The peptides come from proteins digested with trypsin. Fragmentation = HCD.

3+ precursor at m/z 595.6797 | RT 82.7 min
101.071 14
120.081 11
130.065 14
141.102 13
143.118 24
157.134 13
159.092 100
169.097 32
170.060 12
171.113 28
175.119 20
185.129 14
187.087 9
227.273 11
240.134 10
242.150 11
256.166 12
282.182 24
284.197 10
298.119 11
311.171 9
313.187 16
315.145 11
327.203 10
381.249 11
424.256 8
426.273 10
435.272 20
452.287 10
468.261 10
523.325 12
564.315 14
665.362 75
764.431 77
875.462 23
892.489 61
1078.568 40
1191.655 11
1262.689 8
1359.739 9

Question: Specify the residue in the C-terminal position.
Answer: Arginine (R)

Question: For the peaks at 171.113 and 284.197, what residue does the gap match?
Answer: The gap comes to 113.084. The residue that fits is leucine or isoleucine (L/I), residue mass 113.084.

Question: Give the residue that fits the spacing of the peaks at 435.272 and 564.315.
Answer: Gap of 129.043 observed, consistent with residue mass 129.043 for glutamate (E).

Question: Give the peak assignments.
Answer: imm Q (101.071); imm F (120.081); int. AP-CO (141.102); a_2 (143.118); int. AI-CO (157.134); imm W (159.092); int. AP (169.097); b_2 (171.113); y_1 (175.119); int. AI (185.129); int. AAP (240.134); int. AIA (256.166); int. PAL (282.182); b_3 (284.197); int. AAPA (311.171); int. WQ (315.145); int. AIAA (327.203); b_5 (426.273); y_3 (435.272); int. PALW (468.261); b_6 (523.325); y_4 (564.315); y_5 (665.362); y_6 (764.431); y_7-NH3 (875.462); y_7 (892.489); y_8 (1078.568); y_9 (1191.655); y_10 (1262.689); y_11 (1359.739)

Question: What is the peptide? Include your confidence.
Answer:
  VAIAAPALWQVTEFLR (fairly confident)